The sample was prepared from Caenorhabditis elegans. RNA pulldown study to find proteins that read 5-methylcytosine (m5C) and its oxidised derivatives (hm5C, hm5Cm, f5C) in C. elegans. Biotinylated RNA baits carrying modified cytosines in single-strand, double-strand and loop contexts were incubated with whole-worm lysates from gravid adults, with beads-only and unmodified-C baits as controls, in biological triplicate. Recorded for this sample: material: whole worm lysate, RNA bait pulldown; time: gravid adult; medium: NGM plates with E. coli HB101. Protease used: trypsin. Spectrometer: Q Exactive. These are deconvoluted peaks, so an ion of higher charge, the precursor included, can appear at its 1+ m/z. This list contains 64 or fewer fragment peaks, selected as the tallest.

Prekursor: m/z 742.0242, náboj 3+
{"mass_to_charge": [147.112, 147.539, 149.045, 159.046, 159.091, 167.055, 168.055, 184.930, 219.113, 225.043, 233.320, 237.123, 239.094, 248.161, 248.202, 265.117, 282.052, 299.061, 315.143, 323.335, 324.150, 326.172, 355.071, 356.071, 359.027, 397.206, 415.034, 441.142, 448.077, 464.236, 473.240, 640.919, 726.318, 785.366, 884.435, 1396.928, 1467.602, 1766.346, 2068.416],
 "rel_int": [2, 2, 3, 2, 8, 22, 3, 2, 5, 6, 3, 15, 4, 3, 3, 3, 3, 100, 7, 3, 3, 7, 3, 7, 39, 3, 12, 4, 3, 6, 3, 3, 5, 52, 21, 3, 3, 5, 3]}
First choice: TYWQFPLDAFAVGTYSETK (prob. 0.90)
Modifications: none | Precursor mass error: -0.7 ppm | Matched intensity: 34% | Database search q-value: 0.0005 | Organism: Caenorhabditis elegans | Residues the ladder does not order: T1-Y2, W3-F5, P6-A11, G13-Y15, S16-E17
Peak labels:
* 147.112 = y1
* 159.091 = immonium W
* 237.123 = a2
* 248.161 = y2
* 265.117 = b2
* 326.172 = int. PLD
* 397.206 = int. PLDA
* 464.236 = y4
* 473.240 = int. FPLD
* 726.318 = b5
* 785.366 = y7
* 884.435 = y8